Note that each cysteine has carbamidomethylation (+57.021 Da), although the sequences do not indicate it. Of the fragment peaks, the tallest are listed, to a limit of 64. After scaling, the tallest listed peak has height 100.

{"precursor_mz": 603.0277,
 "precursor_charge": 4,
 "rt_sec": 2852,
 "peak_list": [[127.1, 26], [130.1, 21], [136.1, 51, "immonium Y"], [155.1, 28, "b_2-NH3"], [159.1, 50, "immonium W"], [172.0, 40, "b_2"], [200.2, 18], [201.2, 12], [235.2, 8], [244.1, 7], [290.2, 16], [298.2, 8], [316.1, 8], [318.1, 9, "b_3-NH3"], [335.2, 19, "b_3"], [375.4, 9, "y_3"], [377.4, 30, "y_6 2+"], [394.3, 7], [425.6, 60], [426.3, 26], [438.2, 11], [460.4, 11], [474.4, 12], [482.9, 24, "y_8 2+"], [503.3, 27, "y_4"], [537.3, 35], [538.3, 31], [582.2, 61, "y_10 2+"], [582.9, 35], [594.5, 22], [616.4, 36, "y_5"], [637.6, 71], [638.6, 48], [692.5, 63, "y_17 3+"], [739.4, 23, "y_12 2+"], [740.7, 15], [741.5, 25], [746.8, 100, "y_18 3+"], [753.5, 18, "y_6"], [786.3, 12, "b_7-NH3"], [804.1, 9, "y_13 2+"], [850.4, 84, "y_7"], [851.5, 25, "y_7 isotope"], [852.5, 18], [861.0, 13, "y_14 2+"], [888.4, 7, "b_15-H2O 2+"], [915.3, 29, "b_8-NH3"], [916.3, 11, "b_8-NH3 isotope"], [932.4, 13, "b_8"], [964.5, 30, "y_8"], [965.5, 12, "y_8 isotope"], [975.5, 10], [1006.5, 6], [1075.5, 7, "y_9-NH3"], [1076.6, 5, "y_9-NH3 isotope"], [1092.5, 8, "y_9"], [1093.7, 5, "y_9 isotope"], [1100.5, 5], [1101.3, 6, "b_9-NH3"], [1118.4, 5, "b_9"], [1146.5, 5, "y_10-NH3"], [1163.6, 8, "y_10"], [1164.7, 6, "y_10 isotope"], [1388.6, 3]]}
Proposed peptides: {"GNYCGHNEWQAQNPHIQSIR": 0.99}
Modifications: only the fixed ones; Calculated monoisotopic mass: 2408.0829 Da; Precursor mass error: -0.5 ppm; Matched intensity: 61%; Bonds covered: 14 of 19; Protein's organism: Danio rerio; Residues whose order the peaks leave open: G1-N2, C4-H6, S18-R20

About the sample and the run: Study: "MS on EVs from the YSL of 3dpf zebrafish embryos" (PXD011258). Source organism: Danio rerio. The sample: material: extracellular vesicles. Proteolysis was carried out with trypsin. Acquisition details: instrument LTQ Orbitrap, fragmentation HCD. MS2 resolution: low (0.5 m/z tolerance).